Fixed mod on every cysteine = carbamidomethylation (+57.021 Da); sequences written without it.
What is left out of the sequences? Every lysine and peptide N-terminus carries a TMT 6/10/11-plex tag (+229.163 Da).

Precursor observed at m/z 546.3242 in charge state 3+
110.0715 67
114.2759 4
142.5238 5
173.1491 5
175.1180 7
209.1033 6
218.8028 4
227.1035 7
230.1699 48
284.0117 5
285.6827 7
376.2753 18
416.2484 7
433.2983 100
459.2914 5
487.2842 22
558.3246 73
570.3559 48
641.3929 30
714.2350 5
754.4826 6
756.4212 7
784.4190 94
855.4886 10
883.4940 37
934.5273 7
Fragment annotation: {"y2": 433.2983, "b5": 784.4190, "b3": 558.3246, "immonium H": 110.0715, "intact tag": 230.1699, "y3": 570.3559, "b6": 883.4940, "y4": 641.3929, "b2": 487.2842, "y1": 376.2753, "a6": 855.4886, "y3^2": 285.6827, "b1": 416.2484, "a5": 756.4212, "internal-PE": 227.1035, "y5": 754.4826, "internal-AH": 209.1033, "a2": 459.2914}
Interpretation: WAAPEVIAHGK (0.99)
Molecular formula: C71[13C]8H123N17[15N]2O18
Precursor mass error: +0.3 ppm
Bonds covered: 9 of 10
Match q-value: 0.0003
Source protein: Ephrin type-B receptor 6 (EPHB6, O15197)
Position in protein: 827-837
Neutral mass: 1635.951 Da
Residues the ladder does not order: P4-E5

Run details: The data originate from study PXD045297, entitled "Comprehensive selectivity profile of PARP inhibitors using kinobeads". This sample is of Homo sapiens origin. Sample details: material: lysate mix of HEK293, K-562, HepG2 cells and placenta; method: kinobeads pull-down, TMT labelled. Digestion: trypsin.